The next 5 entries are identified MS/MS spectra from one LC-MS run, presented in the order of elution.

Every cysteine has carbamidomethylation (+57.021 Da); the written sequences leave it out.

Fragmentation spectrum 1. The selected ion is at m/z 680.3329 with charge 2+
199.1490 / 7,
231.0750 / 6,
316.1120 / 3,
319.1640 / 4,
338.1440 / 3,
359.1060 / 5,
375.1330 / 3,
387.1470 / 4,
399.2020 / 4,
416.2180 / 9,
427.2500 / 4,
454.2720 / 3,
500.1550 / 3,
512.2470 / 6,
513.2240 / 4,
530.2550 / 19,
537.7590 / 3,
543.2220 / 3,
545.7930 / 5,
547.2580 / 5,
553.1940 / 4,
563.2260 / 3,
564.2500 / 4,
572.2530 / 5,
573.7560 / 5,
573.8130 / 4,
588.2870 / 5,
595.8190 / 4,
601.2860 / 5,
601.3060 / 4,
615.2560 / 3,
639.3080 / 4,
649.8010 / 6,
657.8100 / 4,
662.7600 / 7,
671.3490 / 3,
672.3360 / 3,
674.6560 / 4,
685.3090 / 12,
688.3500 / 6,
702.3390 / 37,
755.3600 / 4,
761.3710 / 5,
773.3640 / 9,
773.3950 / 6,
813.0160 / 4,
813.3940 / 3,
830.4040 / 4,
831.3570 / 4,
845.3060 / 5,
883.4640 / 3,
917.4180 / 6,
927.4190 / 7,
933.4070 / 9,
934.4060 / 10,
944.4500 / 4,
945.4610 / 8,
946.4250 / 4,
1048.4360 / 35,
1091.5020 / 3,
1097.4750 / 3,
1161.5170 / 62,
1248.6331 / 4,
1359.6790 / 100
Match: VVIDCATANPDGK
Reliability: secure, 99%
Share of listed intensity explained: 46%; Precursor neutral mass: 1358.651 Da; Residues the ladder does not order: D11-K13
Fragment matches:
199.1490 / 7 "?",
231.0750 / 6 "?",
316.1120 / 3 "?",
319.1640 / 4 "y3+",
338.1440 / 3 "?",
359.1060 / 5 "?",
375.1330 / 3 "?",
387.1470 / 4 "?",
399.2020 / 4 "?",
416.2180 / 9 "y4+",
427.2500 / 4 "b4+",
454.2720 / 3 "?",
500.1550 / 3 "?",
512.2470 / 6 "y5-H2O+",
513.2240 / 4 "y5-NH3+",
530.2550 / 19 "y5+",
537.7590 / 3 "?",
543.2220 / 3 "?",
545.7930 / 5 "?",
547.2580 / 5 "?",
553.1940 / 4 "?",
563.2260 / 3 "?",
564.2500 / 4 "?",
572.2530 / 5 "y11-H2O++",
573.7560 / 5 "?",
573.8130 / 4 "?",
588.2870 / 5 "?",
595.8190 / 4 "?",
601.2860 / 5 "y6+",
601.3060 / 4 "?",
615.2560 / 3 "?",
639.3080 / 4 "?",
649.8010 / 6 "?",
657.8100 / 4 "?",
662.7600 / 7 "?",
671.3490 / 3 "?",
672.3360 / 3 "?",
674.6560 / 4 "?",
685.3090 / 12 "y7-NH3+",
688.3500 / 6 "?",
702.3390 / 37 "y7+",
755.3600 / 4 "y8-H2O+",
761.3710 / 5 "?",
773.3640 / 9 "y8+",
773.3950 / 6 "?",
813.0160 / 4 "?",
813.3940 / 3 "?",
830.4040 / 4 "b8+",
831.3570 / 4 "?",
845.3060 / 5 "?",
883.4640 / 3 "?",
917.4180 / 6 "?",
927.4190 / 7 "b9-NH3+",
933.4070 / 9 "y9+",
934.4060 / 10 "y9+ isotope",
944.4500 / 4 "b9+",
945.4610 / 8 "?",
946.4250 / 4 "?",
1048.4360 / 35 "y10+",
1091.5020 / 3 "?",
1097.4750 / 3 "?",
1161.5170 / 62 "y11+",
1248.6331 / 4 "?",
1359.6790 / 100 "?"

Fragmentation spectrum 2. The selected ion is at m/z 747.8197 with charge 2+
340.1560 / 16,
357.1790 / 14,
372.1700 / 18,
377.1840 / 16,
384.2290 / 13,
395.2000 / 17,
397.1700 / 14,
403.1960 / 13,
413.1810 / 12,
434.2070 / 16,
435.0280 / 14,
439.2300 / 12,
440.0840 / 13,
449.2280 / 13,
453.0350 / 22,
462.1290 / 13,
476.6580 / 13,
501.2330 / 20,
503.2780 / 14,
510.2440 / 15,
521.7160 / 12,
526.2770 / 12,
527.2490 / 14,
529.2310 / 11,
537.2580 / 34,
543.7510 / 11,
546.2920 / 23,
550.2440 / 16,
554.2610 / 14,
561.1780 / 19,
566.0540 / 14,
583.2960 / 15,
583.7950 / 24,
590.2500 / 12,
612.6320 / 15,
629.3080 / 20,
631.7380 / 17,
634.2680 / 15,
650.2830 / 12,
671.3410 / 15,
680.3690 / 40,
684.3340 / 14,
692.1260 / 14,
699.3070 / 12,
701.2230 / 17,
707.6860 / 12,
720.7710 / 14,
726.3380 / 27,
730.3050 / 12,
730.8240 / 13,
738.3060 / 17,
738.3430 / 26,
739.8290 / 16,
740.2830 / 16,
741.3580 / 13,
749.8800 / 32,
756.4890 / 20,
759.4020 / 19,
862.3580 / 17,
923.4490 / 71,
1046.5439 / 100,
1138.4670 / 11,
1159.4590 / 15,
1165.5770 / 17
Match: LNEGDVCGSCDLR
Reliability: probable, 90%
Share of listed intensity explained: 10%; Precursor neutral mass: 1493.625 Da; Residues the ladder does not order: L1-N2, G4-D5, V6-G8, S9-R13
Fragment matches:
340.1560 / 16 "b3-NH3+",
357.1790 / 14 "b3+",
372.1700 / 18 "?",
377.1840 / 16 "?",
384.2290 / 13 "?",
395.2000 / 17 "?",
397.1700 / 14 "b4-NH3+",
403.1960 / 13 "?",
413.1810 / 12 "?",
434.2070 / 16 "?",
435.0280 / 14 "?",
439.2300 / 12 "?",
440.0840 / 13 "?",
449.2280 / 13 "?",
453.0350 / 22 "?",
462.1290 / 13 "?",
476.6580 / 13 "?",
501.2330 / 20 "a5+",
503.2780 / 14 "?",
510.2440 / 15 "?",
521.7160 / 12 "?",
526.2770 / 12 "?",
527.2490 / 14 "?",
529.2310 / 11 "b5+",
537.2580 / 34 "?",
543.7510 / 11 "?",
546.2920 / 23 "?",
550.2440 / 16 "?",
554.2610 / 14 "?",
561.1780 / 19 "?",
566.0540 / 14 "?",
583.2960 / 15 "?",
583.7950 / 24 "?",
590.2500 / 12 "?",
612.6320 / 15 "?",
629.3080 / 20 "?",
631.7380 / 17 "?",
634.2680 / 15 "y11++",
650.2830 / 12 "y5+",
671.3410 / 15 "?",
680.3690 / 40 "?",
684.3340 / 14 "?",
692.1260 / 14 "?",
699.3070 / 12 "?",
701.2230 / 17 "?",
707.6860 / 12 "?",
720.7710 / 14 "?",
726.3380 / 27 "?",
730.3050 / 12 "?",
730.8240 / 13 "?",
738.3060 / 17 "?",
738.3430 / 26 "?",
739.8290 / 16 "?",
740.2830 / 16 "?",
741.3580 / 13 "?",
749.8800 / 32 "?",
756.4890 / 20 "?",
759.4020 / 19 "?",
862.3580 / 17 "?",
923.4490 / 71 "?",
1046.5439 / 100 "?",
1138.4670 / 11 "y10+",
1159.4590 / 15 "?",
1165.5770 / 17 "?"

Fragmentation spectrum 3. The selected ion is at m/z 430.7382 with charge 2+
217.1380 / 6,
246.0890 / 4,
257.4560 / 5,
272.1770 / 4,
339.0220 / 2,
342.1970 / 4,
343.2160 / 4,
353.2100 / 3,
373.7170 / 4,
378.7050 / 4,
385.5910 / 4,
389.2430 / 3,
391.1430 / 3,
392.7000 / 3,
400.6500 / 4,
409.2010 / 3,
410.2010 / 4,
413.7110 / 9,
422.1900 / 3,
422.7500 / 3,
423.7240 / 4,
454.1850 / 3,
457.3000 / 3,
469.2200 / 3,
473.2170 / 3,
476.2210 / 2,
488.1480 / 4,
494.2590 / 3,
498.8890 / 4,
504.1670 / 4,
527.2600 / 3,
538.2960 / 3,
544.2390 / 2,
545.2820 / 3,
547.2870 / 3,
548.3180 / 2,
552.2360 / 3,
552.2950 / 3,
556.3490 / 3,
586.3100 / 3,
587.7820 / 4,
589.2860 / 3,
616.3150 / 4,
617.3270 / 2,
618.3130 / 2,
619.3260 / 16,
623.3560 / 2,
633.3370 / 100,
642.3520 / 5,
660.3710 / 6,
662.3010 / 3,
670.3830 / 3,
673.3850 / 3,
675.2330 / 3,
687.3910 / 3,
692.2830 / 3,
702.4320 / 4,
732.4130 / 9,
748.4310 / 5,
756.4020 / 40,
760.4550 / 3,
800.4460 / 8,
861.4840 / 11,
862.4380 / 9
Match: NIMNLQK
Reliability: probable, 90%
Share of listed intensity explained: 29%; Precursor neutral mass: 859.462 Da; Residues the ladder does not order: M3-N4, Q6-K7
Fragment matches:
217.1380 / 6 "?",
246.0890 / 4 "?",
257.4560 / 5 "?",
272.1770 / 4 "?",
339.0220 / 2 "?",
342.1970 / 4 "?",
343.2160 / 4 "?",
353.2100 / 3 "?",
373.7170 / 4 "y6++",
378.7050 / 4 "?",
385.5910 / 4 "?",
389.2430 / 3 "?",
391.1430 / 3 "?",
392.7000 / 3 "?",
400.6500 / 4 "?",
409.2010 / 3 "?",
410.2010 / 4 "?",
413.7110 / 9 "?",
422.1900 / 3 "?",
422.7500 / 3 "?",
423.7240 / 4 "?",
454.1850 / 3 "?",
457.3000 / 3 "?",
469.2200 / 3 "?",
473.2170 / 3 "b4+",
476.2210 / 2 "?",
488.1480 / 4 "?",
494.2590 / 3 "?",
498.8890 / 4 "?",
504.1670 / 4 "?",
527.2600 / 3 "?",
538.2960 / 3 "?",
544.2390 / 2 "?",
545.2820 / 3 "?",
547.2870 / 3 "?",
548.3180 / 2 "?",
552.2360 / 3 "?",
552.2950 / 3 "?",
556.3490 / 3 "?",
586.3100 / 3 "b5+",
587.7820 / 4 "?",
589.2860 / 3 "?",
616.3150 / 4 "y5-NH3+",
617.3270 / 2 "?",
618.3130 / 2 "?",
619.3260 / 16 "?",
623.3560 / 2 "?",
633.3370 / 100 "y5+",
642.3520 / 5 "?",
660.3710 / 6 "?",
662.3010 / 3 "?",
670.3830 / 3 "?",
673.3850 / 3 "?",
675.2330 / 3 "?",
687.3910 / 3 "?",
692.2830 / 3 "?",
702.4320 / 4 "?",
732.4130 / 9 "?",
748.4310 / 5 "?",
756.4020 / 40 "?",
760.4550 / 3 "?",
800.4460 / 8 "?",
861.4840 / 11 "?",
862.4380 / 9 "?"

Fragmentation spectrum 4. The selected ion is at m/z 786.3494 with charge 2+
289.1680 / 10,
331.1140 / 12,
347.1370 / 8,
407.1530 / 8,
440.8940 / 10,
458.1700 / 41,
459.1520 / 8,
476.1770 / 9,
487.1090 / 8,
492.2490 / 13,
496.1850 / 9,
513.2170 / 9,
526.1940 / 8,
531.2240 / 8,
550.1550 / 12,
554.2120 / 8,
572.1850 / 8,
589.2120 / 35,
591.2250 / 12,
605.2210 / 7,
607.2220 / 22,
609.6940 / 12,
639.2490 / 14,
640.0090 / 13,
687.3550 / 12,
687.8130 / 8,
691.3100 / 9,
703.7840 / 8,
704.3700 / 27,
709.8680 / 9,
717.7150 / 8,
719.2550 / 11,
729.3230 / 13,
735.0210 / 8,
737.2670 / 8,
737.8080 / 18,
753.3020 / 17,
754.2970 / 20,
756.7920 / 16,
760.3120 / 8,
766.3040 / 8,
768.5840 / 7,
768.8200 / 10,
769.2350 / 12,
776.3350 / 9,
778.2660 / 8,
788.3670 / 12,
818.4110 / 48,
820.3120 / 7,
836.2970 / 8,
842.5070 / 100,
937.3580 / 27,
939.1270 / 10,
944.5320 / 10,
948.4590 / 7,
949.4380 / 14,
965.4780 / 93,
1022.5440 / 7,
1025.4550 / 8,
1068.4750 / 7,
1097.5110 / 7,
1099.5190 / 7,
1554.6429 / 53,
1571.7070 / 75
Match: EAM[+15.9949]QMFNSSQIGGR
Reliability: probable, 90%
Share of listed intensity explained: 34%; Precursor neutral mass: 1570.684 Da; Residues the ladder does not order: E1-Q4, S8-R14
Fragment matches:
289.1680 / 10 "?",
331.1140 / 12 "?",
347.1370 / 8 "internal AM[+15.9949]Q",
407.1530 / 8 "?",
440.8940 / 10 "?",
458.1700 / 41 "b4-H2O+",
459.1520 / 8 "b4-NH3+",
476.1770 / 9 "b4+",
487.1090 / 8 "?",
492.2490 / 13 "?",
496.1850 / 9 "?",
513.2170 / 9 "?",
526.1940 / 8 "?",
531.2240 / 8 "?",
550.1550 / 12 "?",
554.2120 / 8 "internal M[+15.9949]QMF",
572.1850 / 8 "?",
589.2120 / 35 "b5-H2O+",
591.2250 / 12 "?",
605.2210 / 7 "?",
607.2220 / 22 "b5+",
609.6940 / 12 "?",
639.2490 / 14 "?",
640.0090 / 13 "?",
687.3550 / 12 "?",
687.8130 / 8 "?",
691.3100 / 9 "?",
703.7840 / 8 "?",
704.3700 / 27 "y7+",
709.8680 / 9 "?",
717.7150 / 8 "?",
719.2550 / 11 "?",
729.3230 / 13 "?",
735.0210 / 8 "?",
737.2670 / 8 "b6-NH3+",
737.8080 / 18 "?",
753.3020 / 17 "?",
754.2970 / 20 "b6+",
756.7920 / 16 "?",
760.3120 / 8 "?",
766.3040 / 8 "?",
768.5840 / 7 "?",
768.8200 / 10 "?",
769.2350 / 12 "?",
776.3350 / 9 "?",
778.2660 / 8 "?",
788.3670 / 12 "?",
818.4110 / 48 "y8+",
820.3120 / 7 "?",
836.2970 / 8 "?",
842.5070 / 100 "?",
937.3580 / 27 "b8-H2O+",
939.1270 / 10 "?",
944.5320 / 10 "?",
948.4590 / 7 "y9-NH3+",
949.4380 / 14 "?",
965.4780 / 93 "y9+",
1022.5440 / 7 "?",
1025.4550 / 8 "?",
1068.4750 / 7 "?",
1097.5110 / 7 "?",
1099.5190 / 7 "?",
1554.6429 / 53 "?",
1571.7070 / 75 "?"

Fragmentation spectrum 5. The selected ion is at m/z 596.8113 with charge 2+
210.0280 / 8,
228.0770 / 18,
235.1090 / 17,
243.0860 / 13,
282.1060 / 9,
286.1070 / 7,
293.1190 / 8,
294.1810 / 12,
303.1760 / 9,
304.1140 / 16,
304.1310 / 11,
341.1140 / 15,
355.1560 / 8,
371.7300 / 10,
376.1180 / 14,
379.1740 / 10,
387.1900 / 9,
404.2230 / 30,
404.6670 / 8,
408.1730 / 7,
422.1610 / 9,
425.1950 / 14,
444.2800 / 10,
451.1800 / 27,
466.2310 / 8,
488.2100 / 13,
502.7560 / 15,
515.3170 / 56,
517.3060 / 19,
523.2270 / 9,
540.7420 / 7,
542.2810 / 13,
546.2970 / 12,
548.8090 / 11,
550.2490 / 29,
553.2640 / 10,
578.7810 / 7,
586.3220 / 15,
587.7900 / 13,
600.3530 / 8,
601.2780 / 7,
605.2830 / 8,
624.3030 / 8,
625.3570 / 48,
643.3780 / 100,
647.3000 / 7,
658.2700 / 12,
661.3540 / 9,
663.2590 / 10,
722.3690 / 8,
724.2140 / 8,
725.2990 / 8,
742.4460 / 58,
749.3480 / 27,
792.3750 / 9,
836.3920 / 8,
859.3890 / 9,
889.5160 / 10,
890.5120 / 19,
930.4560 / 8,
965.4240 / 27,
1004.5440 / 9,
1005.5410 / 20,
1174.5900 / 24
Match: TSDFVQAPISK
Reliability: secure, 99%
Share of listed intensity explained: 42%; Precursor neutral mass: 1191.608 Da; Residues the ladder does not order: P8-K11
Fragment matches:
210.0280 / 8 "?",
228.0770 / 18 "?",
235.1090 / 17 "?",
243.0860 / 13 "?",
282.1060 / 9 "?",
286.1070 / 7 "b3-H2O+",
293.1190 / 8 "?",
294.1810 / 12 "?",
303.1760 / 9 "?",
304.1140 / 16 "b3+",
304.1310 / 11 "?",
341.1140 / 15 "?",
355.1560 / 8 "?",
371.7300 / 10 "y7++",
376.1180 / 14 "?",
379.1740 / 10 "?",
387.1900 / 9 "?",
404.2230 / 30 "?",
404.6670 / 8 "?",
408.1730 / 7 "?",
422.1610 / 9 "?",
425.1950 / 14 "?",
444.2800 / 10 "y4+",
451.1800 / 27 "b4+",
466.2310 / 8 "?",
488.2100 / 13 "?",
502.7560 / 15 "?",
515.3170 / 56 "y5+",
517.3060 / 19 "?",
523.2270 / 9 "?",
540.7420 / 7 "?",
542.2810 / 13 "?",
546.2970 / 12 "y10++",
548.8090 / 11 "?",
550.2490 / 29 "b5+",
553.2640 / 10 "?",
578.7810 / 7 "?",
586.3220 / 15 "?",
587.7900 / 13 "?",
600.3530 / 8 "?",
601.2780 / 7 "?",
605.2830 / 8 "?",
624.3030 / 8 "?",
625.3570 / 48 "y6-H2O+",
643.3780 / 100 "y6+",
647.3000 / 7 "?",
658.2700 / 12 "?",
661.3540 / 9 "?",
663.2590 / 10 "?",
722.3690 / 8 "?",
724.2140 / 8 "?",
725.2990 / 8 "?",
742.4460 / 58 "y7+",
749.3480 / 27 "b7+",
792.3750 / 9 "?",
836.3920 / 8 "?",
859.3890 / 9 "?",
889.5160 / 10 "y8+",
890.5120 / 19 "?",
930.4560 / 8 "?",
965.4240 / 27 "?",
1004.5440 / 9 "y9+",
1005.5410 / 20 "?",
1174.5900 / 24 "?"

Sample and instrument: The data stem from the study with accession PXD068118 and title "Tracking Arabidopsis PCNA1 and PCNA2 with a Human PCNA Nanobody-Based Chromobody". Source species: Arabidopsis thaliana. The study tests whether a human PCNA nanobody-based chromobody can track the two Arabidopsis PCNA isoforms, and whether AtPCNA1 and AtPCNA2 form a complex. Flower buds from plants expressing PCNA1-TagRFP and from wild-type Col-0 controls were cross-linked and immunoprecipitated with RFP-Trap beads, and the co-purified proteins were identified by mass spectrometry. The sample: material: flower buds; treatment: pull-down with RFP-Trap; extract: formaldehyde cross-linked RFP-Trap immunoprecipitate. Proteins were subjected to digestion with trypsin. Recorded on timsTOF Pro 2.